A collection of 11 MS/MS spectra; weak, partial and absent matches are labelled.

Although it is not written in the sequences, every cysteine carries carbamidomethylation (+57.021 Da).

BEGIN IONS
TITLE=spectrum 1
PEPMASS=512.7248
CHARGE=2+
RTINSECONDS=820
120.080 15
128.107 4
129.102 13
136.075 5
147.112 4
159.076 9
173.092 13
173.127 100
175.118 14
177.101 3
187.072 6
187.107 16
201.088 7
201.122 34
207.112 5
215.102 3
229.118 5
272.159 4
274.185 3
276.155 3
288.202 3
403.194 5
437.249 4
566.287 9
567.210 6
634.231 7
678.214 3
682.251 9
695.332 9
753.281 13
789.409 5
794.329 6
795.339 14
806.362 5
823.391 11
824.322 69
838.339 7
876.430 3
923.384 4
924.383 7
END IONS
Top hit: TVAADCMEK (99%)
Peak assignments: 173.127 -> a2 | 824.322 -> y7 | 201.122 -> b2 | 753.281 -> y6 | 129.102 -> y1-H2O | 159.076 -> int(AD-CO) | 682.251 -> y5 | 187.072 -> int(AD) | 272.159 -> b3 | 147.112 -> y1 | 923.384 -> y8 | 276.155 -> y2

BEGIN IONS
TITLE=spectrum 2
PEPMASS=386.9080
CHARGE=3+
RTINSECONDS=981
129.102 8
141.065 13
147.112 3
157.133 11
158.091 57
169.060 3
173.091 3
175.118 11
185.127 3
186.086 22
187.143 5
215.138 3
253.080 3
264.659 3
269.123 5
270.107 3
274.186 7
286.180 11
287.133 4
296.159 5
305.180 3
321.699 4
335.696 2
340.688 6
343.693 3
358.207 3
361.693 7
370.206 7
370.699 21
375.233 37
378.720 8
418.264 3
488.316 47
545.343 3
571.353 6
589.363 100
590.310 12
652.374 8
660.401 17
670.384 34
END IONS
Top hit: LKSEVVDLKK (60%); or other (40%)
Peak assignments: 129.102 -> y1-H2O | 147.112 -> y1

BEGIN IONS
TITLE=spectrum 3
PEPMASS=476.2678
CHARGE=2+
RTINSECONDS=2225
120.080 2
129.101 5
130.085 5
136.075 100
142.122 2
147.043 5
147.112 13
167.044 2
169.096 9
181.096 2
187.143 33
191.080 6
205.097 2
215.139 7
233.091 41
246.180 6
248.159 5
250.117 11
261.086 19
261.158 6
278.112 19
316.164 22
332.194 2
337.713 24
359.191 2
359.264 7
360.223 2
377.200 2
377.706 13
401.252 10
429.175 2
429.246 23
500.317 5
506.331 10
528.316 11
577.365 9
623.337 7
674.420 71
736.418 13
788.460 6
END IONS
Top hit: YNPAFLVK (99%)
Peak assignments: 136.075 -> immonium Y | 674.420 -> y6 | 337.713 -> y6²⁺ | 429.246 -> int(PAFL) | 316.164 -> int(PAF) | 278.112 -> b2 | 261.086 -> b2-NH3 | 147.112 -> y1 | 250.117 -> a2 | 528.316 -> int(PAFLV) | 506.331 -> y4 | 577.365 -> y5 | 169.096 -> int(PA) | 359.264 -> y3 | 788.460 -> y7 | 246.180 -> y2 | 261.158 -> int(FL) | 129.101 -> y1-H2O | 130.085 -> y1-NH3 | 429.175 -> b4-NH3 | 332.194 -> int(AFL) | 360.223 -> int(FLV) | 120.080 -> immonium F

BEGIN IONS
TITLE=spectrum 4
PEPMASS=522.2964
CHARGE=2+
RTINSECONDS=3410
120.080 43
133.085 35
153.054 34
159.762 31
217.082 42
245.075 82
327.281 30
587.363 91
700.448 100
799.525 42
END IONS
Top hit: DEVIWLLR (90%)
Peak assignments: 700.448 -> y5 | 587.363 -> y4 | 245.075 -> b2 | 217.082 -> a2 | 799.525 -> y6

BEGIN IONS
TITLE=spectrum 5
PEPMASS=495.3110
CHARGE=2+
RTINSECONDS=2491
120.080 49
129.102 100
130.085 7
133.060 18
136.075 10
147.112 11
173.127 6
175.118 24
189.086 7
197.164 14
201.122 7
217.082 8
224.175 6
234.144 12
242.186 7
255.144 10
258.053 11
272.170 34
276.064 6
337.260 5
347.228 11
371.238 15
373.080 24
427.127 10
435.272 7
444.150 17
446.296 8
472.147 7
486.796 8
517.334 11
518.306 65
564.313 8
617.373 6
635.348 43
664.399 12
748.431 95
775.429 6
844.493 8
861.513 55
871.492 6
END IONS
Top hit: KLLAELFR (99%)
Peak assignments: 748.431 -> y6 | 861.513 -> y7 | 120.080 -> immonium F | 635.348 -> y5 | 175.118 -> y1 | 486.796 -> p-NH3²⁺ | 844.493 -> y7-NH3 | 564.313 -> y4 | 242.186 -> b2 | 435.272 -> y3 | 224.175 -> b2-H2O | 337.260 -> b3-H2O

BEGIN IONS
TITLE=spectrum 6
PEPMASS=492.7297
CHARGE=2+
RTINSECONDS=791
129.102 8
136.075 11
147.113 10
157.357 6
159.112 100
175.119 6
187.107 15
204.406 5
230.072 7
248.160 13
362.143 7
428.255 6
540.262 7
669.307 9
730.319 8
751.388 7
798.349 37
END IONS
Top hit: SVEEYETK (99%)
Peak assignments: 159.112 -> a2 | 798.349 -> y6 | 187.107 -> b2 | 248.160 -> y2 | 136.075 -> immonium Y | 147.113 -> y1 | 669.307 -> y5 | 129.102 -> y1-H2O | 540.262 -> y4

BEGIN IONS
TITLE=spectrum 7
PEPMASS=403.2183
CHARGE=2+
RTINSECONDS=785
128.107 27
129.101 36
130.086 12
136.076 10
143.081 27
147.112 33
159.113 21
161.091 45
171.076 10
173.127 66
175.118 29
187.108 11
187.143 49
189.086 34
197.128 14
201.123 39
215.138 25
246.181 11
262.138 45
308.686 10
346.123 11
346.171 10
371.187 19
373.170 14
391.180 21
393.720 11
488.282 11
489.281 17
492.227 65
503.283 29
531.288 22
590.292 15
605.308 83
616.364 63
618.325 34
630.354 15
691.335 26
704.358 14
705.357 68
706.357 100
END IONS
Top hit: VTITEDK (99%)
Peak assignments: 706.357 -> y6 | 605.308 -> y5 | 173.127 -> a2 | 492.227 -> y4 | 262.138 -> y2 | 201.123 -> b2 | 129.101 -> y1-H2O | 147.112 -> y1 | 391.180 -> y3 | 373.170 -> y3-H2O | 130.086 -> y1-NH3 | 346.123 -> int(TED)

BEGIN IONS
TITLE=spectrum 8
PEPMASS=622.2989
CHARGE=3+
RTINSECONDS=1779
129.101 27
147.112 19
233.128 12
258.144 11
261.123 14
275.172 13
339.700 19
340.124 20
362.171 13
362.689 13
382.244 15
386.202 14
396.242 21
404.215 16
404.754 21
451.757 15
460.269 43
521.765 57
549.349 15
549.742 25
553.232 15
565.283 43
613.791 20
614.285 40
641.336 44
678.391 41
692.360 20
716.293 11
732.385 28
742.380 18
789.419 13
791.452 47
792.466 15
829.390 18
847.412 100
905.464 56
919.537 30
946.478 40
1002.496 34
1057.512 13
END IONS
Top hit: ASM(ox)ASNVSVPYTPTGNPR (60%); or other (40%)
Peak assignments: 905.464 -> y8 | 641.336 -> y6 | 1002.496 -> y9 | 692.360 -> y13-H2O²⁺ | 742.380 -> y7 | 362.689 -> y7-H2O²⁺

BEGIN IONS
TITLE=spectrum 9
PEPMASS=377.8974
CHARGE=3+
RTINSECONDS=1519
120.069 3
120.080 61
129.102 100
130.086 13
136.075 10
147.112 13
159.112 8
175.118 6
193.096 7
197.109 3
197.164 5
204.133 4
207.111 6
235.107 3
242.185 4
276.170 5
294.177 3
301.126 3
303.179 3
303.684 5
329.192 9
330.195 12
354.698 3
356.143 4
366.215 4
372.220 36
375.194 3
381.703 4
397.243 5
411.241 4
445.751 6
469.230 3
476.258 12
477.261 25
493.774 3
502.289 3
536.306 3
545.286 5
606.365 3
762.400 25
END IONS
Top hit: KIKPEELFK (99%)
Peak assignments: 129.102 -> y1-H2O | 120.080 -> immonium F | 372.220 -> p-NH3³⁺ | 762.400 -> y6 | 130.086 -> y1-NH3 | 147.112 -> y1 | 445.751 -> y7²⁺ | 276.170 -> y2-H2O | 204.133 -> y3²⁺ | 381.703 -> y6²⁺ | 411.241 -> b7-NH3²⁺ | 242.185 -> b2 | 356.143 -> int(PEE) | 502.289 -> y8²⁺ | 294.177 -> y2 | 354.698 -> b6-NH3²⁺ | 469.230 -> int(PEEL) | 536.306 -> y4 | 493.774 -> y8-NH3²⁺

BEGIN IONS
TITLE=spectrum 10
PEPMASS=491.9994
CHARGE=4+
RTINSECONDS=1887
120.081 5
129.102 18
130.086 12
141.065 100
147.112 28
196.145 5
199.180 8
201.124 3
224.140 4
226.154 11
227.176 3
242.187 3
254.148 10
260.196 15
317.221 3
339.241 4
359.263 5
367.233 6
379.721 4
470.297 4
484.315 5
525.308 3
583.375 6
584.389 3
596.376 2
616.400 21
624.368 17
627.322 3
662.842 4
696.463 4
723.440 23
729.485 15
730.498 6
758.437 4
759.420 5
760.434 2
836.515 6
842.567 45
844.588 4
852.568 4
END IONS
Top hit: HLLHTGVPVALCTGSCSR (40%); or NVQDAIADAEQRGEHALK (20%); or other (40%)
The evidence is split between these peptides.
Peak assignments for the leading candidate: 379.721 -> b7²⁺ | 758.437 -> b7

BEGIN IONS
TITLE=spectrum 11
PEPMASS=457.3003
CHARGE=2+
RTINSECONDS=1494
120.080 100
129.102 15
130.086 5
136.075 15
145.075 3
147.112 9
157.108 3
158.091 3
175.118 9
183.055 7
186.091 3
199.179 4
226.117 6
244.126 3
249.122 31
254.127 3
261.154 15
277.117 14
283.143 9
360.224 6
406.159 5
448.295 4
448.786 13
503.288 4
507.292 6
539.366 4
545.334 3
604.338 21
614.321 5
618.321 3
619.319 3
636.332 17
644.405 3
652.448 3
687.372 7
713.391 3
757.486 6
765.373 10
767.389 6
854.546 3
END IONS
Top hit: RLVVALSR (90%)
Peak assignments: 448.786 -> p-NH3²⁺ | 175.118 -> y1 | 757.486 -> y7 | 448.295 -> p-H2O²⁺ | 539.366 -> b5 | 644.405 -> y6 | 652.448 -> b6 | 157.108 -> y1-H2O | 545.334 -> y5 | 158.091 -> y1-NH3

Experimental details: Organism(s): Caenorhabditis elegans. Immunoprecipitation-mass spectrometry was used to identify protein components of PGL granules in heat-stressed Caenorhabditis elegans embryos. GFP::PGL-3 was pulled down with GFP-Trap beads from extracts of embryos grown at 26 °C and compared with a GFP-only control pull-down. Recorded for this sample: material: embryos; treatment: heat stress (26 °C); extract: GFP-Trap immunoprecipitation. Enzyme: trypsin. Note that the data were acquired on Orbitrap Exploris 480 with HCD fragmentation.